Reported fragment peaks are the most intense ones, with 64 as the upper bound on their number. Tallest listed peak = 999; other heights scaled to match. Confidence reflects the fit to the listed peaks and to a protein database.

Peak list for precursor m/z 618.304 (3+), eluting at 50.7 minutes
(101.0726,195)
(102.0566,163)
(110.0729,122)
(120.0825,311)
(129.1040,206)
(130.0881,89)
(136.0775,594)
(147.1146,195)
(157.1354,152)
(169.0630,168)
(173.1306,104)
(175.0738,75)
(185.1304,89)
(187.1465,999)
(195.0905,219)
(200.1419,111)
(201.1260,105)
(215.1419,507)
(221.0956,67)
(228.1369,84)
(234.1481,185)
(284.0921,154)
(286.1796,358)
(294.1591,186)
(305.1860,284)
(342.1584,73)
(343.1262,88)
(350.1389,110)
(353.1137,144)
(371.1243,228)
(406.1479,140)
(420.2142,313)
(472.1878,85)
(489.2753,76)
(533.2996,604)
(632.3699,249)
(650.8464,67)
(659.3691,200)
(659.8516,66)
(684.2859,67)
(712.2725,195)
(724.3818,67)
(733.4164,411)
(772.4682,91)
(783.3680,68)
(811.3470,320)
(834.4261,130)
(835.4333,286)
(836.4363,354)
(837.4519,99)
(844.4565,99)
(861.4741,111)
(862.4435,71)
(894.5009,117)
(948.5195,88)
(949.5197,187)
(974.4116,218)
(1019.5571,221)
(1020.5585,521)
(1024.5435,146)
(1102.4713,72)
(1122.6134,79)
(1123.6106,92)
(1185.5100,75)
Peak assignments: 147.1146: y1 +K, 234.1481: y2 +S, 305.1860: y3 +A, 420.2142: y4 +D, 533.2996: y5 +I, 632.3699: y6 +V, 733.4164: y7 +T, 861.4741: y8 +Q, 1024.5435: y9 +Y, 1123.6106: y10 +V, 129.1040: y1-18, 130.0881: y1-17, 844.4565: y8-17, 169.0630: b2-18, 284.0921: b3-18, 371.1243: b4-18, 712.2725: b7-18, 811.3470: b8-18, 974.4116: b9-18, 1102.4713: b10-18, 102.0566: a1, 173.1306: TV-28 internal, 195.0905: GH internal, 201.1260: TV internal, 294.1591: GHV internal, 342.1584: FGH internal, 350.1389: DSF internal, 101.0726: imm Q, 110.0729: imm H, 120.0825: imm F, 136.0775: imm Y
Top candidate: EGDSFGHVYQTVIDASK
Match confidence: very high, 99%
Modified residues: none
Chemical formula: C81H121N21O29
Calculated mass: 1851.8639 Da
Explained intensity: 53%
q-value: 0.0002
From protein: dTDP-4-dehydrorhamnose 3,5-epimerase (C122C_0403, A0ABP2B2R7)
Protein positions: 101-117
Species: Leuconostoc gasicomitatum
Residues whose order the peaks leave open: E1-H7

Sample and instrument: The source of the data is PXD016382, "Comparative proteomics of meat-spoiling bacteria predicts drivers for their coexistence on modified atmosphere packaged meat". Sample details: material: bacterial cells; medium: meat simulation medium; time: exponential growth phase. The peptides come from proteins digested with trypsin. The peptide ions were fragmented by HCD; the mass spectrometer was Q Exactive HF-X.